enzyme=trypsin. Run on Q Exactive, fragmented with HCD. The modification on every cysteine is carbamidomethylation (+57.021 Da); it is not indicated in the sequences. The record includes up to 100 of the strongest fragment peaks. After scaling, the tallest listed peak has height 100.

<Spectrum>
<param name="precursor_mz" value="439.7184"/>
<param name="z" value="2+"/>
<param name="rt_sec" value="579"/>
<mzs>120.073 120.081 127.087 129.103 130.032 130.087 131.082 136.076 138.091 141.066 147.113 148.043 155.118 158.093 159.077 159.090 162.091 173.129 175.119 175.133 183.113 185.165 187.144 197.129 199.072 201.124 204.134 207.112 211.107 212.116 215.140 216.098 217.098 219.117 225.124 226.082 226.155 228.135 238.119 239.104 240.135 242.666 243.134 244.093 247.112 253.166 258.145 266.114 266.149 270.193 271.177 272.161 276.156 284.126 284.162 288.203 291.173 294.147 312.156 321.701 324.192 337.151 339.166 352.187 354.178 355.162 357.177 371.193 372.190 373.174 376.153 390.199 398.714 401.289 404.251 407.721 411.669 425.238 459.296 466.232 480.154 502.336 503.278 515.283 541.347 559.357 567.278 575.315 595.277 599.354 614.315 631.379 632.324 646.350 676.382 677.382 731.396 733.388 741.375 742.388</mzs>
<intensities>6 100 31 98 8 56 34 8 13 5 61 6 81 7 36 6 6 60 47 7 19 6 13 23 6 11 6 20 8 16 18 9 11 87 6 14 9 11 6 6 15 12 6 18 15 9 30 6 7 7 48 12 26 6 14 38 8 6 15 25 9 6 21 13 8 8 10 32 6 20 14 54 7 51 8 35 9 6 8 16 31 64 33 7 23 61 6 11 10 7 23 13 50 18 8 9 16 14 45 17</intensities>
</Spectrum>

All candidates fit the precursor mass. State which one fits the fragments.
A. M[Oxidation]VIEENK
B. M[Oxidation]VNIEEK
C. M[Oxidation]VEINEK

Option C. Matching b and y ions: 5 for A, 5 for B and 8 for C.

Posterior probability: 99%
Annotated peaks: y1 147.113 | y2 276.156 | y3 390.199 | y4 503.278 | y5 632.324 | y6 731.396 | b2 247.112 | b3 376.153 | y1-H2O 129.103 | y1-NH3 130.087 | y2-H2O 258.145 | y3-H2O 372.190 | y3-NH3 373.174 | y5-H2O 614.315 | b2-CH4SO 183.113 | b3-CH4SO 312.156 | b4-CH4SO 425.238 | a2 219.117 | parent-CH4SO²⁺ 407.721 | int. EIN-H2O 339.166 | int. EIN 357.177